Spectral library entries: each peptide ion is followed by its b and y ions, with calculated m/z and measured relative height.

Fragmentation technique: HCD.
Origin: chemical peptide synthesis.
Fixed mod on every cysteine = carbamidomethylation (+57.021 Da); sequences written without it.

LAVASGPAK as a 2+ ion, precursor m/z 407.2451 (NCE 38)
147.1128 50 y1
185.1284 64 b2
218.1499 16 y2
315.2027 75 y3
372.2242 56 y4
459.2562 100 y5
530.2933 85 y6
629.3617 63 y7
700.3988 39 y8

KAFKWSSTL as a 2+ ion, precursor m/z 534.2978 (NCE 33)
132.1019 70 y1
200.1394 21 b2
233.1496 97 y2
320.1816 14 y3
347.2078 41 b3
374.7107 5 b6²⁺
407.2137 4 y4
468.7505 24 b8²⁺
475.3027 35 b4
593.2930 31 y5
661.3820 21 b5
721.3879 43 y6
748.4141 28 b6
835.4461 38 b7
868.4564 93 y7
936.4938 37 b8
939.4935 100 y8

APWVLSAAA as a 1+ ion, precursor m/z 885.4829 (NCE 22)
169.0972 1 b2
319.1612 1 y4
355.1765 7 b3
432.2453 4 y5
454.2449 31 b4
531.3137 7 y6
567.3289 53 b5
654.3610 30 b6
717.3930 4 y7
725.3981 71 b7
796.4352 100 b8
814.4457 2 y8

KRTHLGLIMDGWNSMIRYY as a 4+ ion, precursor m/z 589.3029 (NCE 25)
182.0812 100 y1
460.2954 5 b8²⁺
470.2555 10 b12³⁺
501.2456 16 y3
508.2698 6 b13³⁺
525.8157 6 b9²⁺
537.2805 12 b14³⁺
583.3292 43 b10²⁺
611.8399 45 b11²⁺
614.3297 47 y4
670.6890 13 b17³⁺
704.8795 30 b12²⁺
725.0435 5 b18³⁺
745.3702 18 y5
761.9010 18 b13²⁺
805.4170 18 b14²⁺
832.4022 25 y6
946.4451 9 y7

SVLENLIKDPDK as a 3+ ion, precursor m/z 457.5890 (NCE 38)
147.1128 32 y1
187.1077 22 b2
262.1397 23 y2
359.1925 100 y3
471.7664 1 y8²⁺
474.2195 21 y4
536.2877 1 y9²⁺
602.3144 25 y5
715.3985 25 y6
828.4825 8 y7
942.5255 12 y8
1071.5681 2 y9

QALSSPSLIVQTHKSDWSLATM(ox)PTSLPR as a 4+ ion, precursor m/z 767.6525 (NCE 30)
175.1190 7 y1
200.1030 14 b2
272.1717 12 y2
313.1870 12 b3
335.6978 9 y6²⁺
385.2558 2 y3
400.2191 4 b4
409.2155 2 y7²⁺
472.2878 7 y4
487.2511 2 b5
573.3355 8 y5
670.3882 100 y6
681.8724 1 b13²⁺
717.3795 2 b20³⁺
784.4199 3 b8
817.4236 12 y7
832.4248 3 b23³⁺
853.4326 2 y15²⁺
861.1196 2 y23³⁺
918.4713 13 y8
921.9620 3 y16²⁺
972.4858 2 y17²⁺
980.5147 3 y27³⁺
989.5084 8 y9
1036.5151 2 y18²⁺
1086.0493 2 y19²⁺
1102.5925 2 y10
1189.6245 3 y11

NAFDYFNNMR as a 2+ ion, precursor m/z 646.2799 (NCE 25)
175.1190 7 y1
186.0873 56 b2
306.1594 5 y2
333.1557 40 b3
420.2024 7 y3
422.6922 4 y6²⁺
448.1827 13 b4
480.2056 1 y7²⁺
534.2453 27 y4
553.7398 14 y8²⁺
589.2584 3 y9²⁺
611.2460 5 b5
681.3137 49 y5
758.3144 2 b6
844.3770 53 y6
959.4040 100 y7
1106.4724 87 y8
1177.5095 2 y9

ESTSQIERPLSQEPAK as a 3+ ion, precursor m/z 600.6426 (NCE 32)
147.1128 23 y1
217.0819 8 b2
218.1499 6 y2
315.2027 42 y3
435.2400 5 y8²⁺
444.2453 4 y4
513.2905 18 y9²⁺
571.2960 3 b10²⁺
572.3038 4 y5
577.8118 70 y10²⁺
634.3539 100 y11²⁺
659.3359 12 y6
698.3832 51 y12²⁺
741.8992 62 y13²⁺
772.4199 5 y7
792.4230 38 y14²⁺
835.9390 18 y15²⁺
869.4727 16 y8

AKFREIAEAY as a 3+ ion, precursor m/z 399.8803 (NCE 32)
182.0812 100 y1
200.1394 5 b2
253.1183 14 y2
316.6794 6 b5²⁺
347.2078 2 b3
373.2214 8 b6²⁺
408.7400 9 b7²⁺
473.2613 7 b8²⁺
503.3089 5 b4
508.7798 2 b9²⁺
632.3515 16 b5
745.4355 16 b6
816.4727 21 b7
945.5153 28 b8

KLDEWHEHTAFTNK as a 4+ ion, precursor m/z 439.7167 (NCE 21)
147.1128 7 y1
255.1396 7 y4²⁺
261.1557 5 y2
290.6581 2 y5²⁺
336.6712 2 b5²⁺
341.1819 20 y6²⁺
357.2133 6 b3
359.1700 4 b8³⁺
362.2034 20 y3
392.8526 26 b9³⁺
416.5316 24 b10³⁺
424.2036 45 y10³⁺
465.5544 3 b11³⁺
467.2178 7 y11³⁺
474.2327 10 y8²⁺
486.2558 12 b4
499.2370 3 b12³⁺
505.5602 17 y12³⁺
509.2718 100 y4
537.2513 30 b13³⁺
538.2514 49 b8²⁺
542.7621 25 y9²⁺
543.2548 63 y13³⁺
580.3090 24 y5
588.7753 12 b9²⁺
624.2938 14 b10²⁺
635.8018 4 y10²⁺
681.3566 7 y6
697.8280 5 b11²⁺
700.3231 5 y11²⁺
748.3519 5 b12²⁺
757.8366 7 y12²⁺
938.4366 3 b7

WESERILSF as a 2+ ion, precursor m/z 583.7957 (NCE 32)
166.0863 43 y1
253.1183 46 y2
316.1292 18 b2
344.6561 3 b5²⁺
366.2024 2 y3
401.1981 3 b6²⁺
403.1612 2 b3
457.7402 1 b7²⁺
501.2562 1 b8²⁺
635.3875 7 y5
688.3049 9 b5
764.4301 9 y6
801.3890 9 b6
851.4622 100 y7
914.4730 14 b7
980.5048 51 y8
1001.5051 5 b8

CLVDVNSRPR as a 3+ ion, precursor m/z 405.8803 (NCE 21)
272.1717 1 y2
274.1220 10 b2
315.1775 1 y5²⁺
364.7117 12 y6²⁺
373.1904 2 b3
422.2252 25 y7²⁺
471.7594 100 y8²⁺
488.2173 1 b4
528.3015 14 y9²⁺

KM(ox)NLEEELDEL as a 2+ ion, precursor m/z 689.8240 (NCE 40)
132.1019 100 y1
261.1445 10 y2
276.1376 21 b2
316.6573 3 b5²⁺
376.1714 7 y3
381.1786 4 b6²⁺
390.1806 14 b3
503.2646 35 b4
632.3073 44 b5
761.3498 49 b6
890.3924 59 b7
1003.4765 4 b8
1118.5034 8 b9

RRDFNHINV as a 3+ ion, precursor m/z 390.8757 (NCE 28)
118.0863 6 y1
157.1084 1 b2²⁺
214.6219 3 b3²⁺
232.1292 8 y2
313.2095 1 b2
345.1775 9 b5²⁺
413.7070 100 b6²⁺
428.2365 2 b3
470.2490 18 b7²⁺
527.2705 16 b8²⁺
689.3478 3 b5
826.4067 4 b6